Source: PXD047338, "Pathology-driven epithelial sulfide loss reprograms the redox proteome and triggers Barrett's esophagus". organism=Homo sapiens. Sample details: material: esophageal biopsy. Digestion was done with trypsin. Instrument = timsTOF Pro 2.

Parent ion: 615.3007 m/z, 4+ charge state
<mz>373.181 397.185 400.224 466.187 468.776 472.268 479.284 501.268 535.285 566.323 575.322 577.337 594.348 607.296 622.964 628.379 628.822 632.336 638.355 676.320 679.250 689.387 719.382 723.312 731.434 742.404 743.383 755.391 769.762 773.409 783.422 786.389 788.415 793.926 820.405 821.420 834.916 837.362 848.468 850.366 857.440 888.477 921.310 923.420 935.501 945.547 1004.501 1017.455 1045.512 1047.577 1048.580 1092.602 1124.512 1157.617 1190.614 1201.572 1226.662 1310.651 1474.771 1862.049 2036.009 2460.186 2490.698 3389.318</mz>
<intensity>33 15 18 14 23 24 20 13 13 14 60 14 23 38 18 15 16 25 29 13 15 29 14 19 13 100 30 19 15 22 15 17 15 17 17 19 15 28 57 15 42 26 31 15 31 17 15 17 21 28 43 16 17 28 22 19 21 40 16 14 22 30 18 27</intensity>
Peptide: KGLEFPM[Oxidation]TDLDM[Oxidation]LSPIHTPQR
Probability correct: 90%
Elemental formula: C107H172N28O34S2; Monoisotopic mass: 2457.2032 Da; Matched intensity: 20%; Measured neutral mass: 2457.174 Da; Residues whose order the peaks leave open: K1-F5, P6-M7, T8-L10, D11-M12, P15-H17, P19-R21
Fragment ions: 400.224 (y3), 501.268 (y4), 575.322 (b5), 820.405 (y14 2+), 848.468 (y7), 935.501 (y8), 1017.455 (b9-H2O), 1048.580 (y9), 1310.651 (y11)